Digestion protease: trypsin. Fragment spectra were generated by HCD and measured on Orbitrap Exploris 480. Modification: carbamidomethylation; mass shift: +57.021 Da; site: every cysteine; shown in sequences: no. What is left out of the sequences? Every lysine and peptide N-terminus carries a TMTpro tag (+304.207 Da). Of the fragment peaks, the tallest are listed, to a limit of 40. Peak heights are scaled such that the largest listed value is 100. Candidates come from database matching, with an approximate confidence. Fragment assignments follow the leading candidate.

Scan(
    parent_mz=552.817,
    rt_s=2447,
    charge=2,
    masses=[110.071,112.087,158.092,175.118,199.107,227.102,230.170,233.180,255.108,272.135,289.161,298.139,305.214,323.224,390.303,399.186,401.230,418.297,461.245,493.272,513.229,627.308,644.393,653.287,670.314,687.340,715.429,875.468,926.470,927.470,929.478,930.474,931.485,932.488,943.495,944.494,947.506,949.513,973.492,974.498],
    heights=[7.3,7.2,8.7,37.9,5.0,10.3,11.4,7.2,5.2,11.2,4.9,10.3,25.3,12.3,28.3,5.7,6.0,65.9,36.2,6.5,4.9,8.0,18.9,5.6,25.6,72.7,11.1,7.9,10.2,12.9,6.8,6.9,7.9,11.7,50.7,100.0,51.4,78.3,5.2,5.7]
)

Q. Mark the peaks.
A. y6 (687.340); b1 (418.297); y1 (175.118); y4 (461.245); a1 (390.303); y6-NH3 (670.314); intact tag (305.214); b3 (644.393); y2-NH3 (272.135); b4 (715.429); PEA internal (298.139); y1-NH3 (158.092); immonium R-NH3 (112.087); PEAT internal (399.186); PEATN internal (513.229); y2 (289.161)

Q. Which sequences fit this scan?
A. IPEATNR
Match confidence: confident

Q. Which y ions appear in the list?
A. y1, y2, y4 and y6.

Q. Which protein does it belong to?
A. Antithrombin-III (SERPINC1, P01008), residues 72 to 78.

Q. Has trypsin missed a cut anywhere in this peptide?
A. Zero.